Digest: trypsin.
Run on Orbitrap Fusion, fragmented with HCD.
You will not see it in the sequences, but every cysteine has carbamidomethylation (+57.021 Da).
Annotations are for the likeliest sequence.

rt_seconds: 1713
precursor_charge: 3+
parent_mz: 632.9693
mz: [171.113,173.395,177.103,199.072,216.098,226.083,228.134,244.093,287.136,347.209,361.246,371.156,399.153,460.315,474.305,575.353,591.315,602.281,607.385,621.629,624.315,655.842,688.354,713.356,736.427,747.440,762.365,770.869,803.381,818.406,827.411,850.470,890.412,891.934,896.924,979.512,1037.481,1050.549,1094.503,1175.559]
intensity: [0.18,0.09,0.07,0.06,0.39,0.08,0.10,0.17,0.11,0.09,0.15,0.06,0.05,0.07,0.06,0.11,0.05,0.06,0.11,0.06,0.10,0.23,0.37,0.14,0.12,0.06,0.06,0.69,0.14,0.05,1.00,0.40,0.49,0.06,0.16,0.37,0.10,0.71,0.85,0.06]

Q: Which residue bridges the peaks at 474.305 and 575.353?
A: Observed difference: 101.048. Matching residue: threonine (T). Residue mass: 101.048.

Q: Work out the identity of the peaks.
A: 216.098: a2, 226.083: b2-H2O, 244.093: b2, 474.305: y4, 575.353: y5, 591.315: y10²⁺, 655.842: y11²⁺, 713.356: y12²⁺, 747.440: y7, 770.869: y13²⁺, 818.406: y14-H2O²⁺, 827.411: y14²⁺, 891.934: y15²⁺

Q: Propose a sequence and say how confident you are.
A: NEIDDERYDTATSLVR
P(correct): 99%
Another precursor seems to contribute: TNAENEFVTIK, 2+, precursor 633.32. Ions: 287.136: b3, 361.246: y3, 460.315: y4, 607.385: y5, 736.427: y6, 850.470: y7, 979.512: y8, 1050.549: y9